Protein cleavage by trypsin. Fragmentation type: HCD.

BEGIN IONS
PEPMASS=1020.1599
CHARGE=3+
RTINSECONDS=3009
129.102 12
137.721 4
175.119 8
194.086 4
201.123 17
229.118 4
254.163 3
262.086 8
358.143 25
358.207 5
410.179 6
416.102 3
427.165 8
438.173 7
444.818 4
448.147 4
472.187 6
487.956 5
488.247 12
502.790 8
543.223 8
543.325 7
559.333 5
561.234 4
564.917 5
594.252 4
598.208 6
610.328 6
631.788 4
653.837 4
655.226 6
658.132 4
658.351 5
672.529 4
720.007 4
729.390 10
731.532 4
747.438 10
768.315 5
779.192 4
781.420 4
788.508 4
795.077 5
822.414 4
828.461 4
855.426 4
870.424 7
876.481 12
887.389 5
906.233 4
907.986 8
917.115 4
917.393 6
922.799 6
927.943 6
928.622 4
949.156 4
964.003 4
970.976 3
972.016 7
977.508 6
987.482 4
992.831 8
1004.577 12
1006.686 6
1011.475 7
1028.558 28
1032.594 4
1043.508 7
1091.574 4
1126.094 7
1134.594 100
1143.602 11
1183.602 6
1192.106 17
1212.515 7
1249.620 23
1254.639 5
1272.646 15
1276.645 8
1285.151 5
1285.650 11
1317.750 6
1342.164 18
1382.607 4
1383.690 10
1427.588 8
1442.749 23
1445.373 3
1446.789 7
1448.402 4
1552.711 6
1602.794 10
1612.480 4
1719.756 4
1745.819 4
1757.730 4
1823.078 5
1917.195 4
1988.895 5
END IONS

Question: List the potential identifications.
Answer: EVM[Oxidation]NADDPDLQRPDEEAIKEITEKTR
Confidence: confident, 99%
Other possibilities: none

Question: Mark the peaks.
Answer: 175.119 [y1], 747.438 [y6], 876.481 [y7], 1004.577 [y8], 502.790 [y8^2+], 559.333 [y9^2+], 1317.750 [y11], 1446.789 [y12], 781.420 [y13^2+], 907.986 [y15^2+], 972.016 [y16^2+], 1028.558 [y17^2+], 1134.594 [y19^2+], 1192.106 [y20^2+], 1249.620 [y21^2+], 1285.151 [y22^2+], 1342.164 [y23^2+], 229.118 [b2], 561.234 [b5], 1126.094 [y19-NH3^2+], 1183.602 [y20-NH3^2+], 1276.645 [y22-NH3^2+], 358.143 [b3-H2O], 472.187 [b4-H2O], 543.223 [b5-H2O], 1382.607 [b12-H2O], 201.123 [a2], 254.163 [int. RP], 262.086 [int. M[Oxidation]N], 448.147 [int. M[Oxidation]NAD], 610.328 [int. PDLQR], 1285.650 [y22^2+ iso1]

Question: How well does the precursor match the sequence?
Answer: The m/z should be 1020.1593 in theory, so the error is +0.6 ppm.

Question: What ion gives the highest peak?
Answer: At m/z 1134.594 the ion is y19^2+, which denotes the last 19 residues (PDLQRPDEEAIKEITEKTR), charge 2+.

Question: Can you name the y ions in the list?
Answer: y1, y6, y7, y8, y9, y11, y12, y13, y15, y16, y17, y19, y20, y21, y22 and y23.

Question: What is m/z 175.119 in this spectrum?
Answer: m/z 175.119 corresponds to y1, i.e. the last residue (R), charge 1+.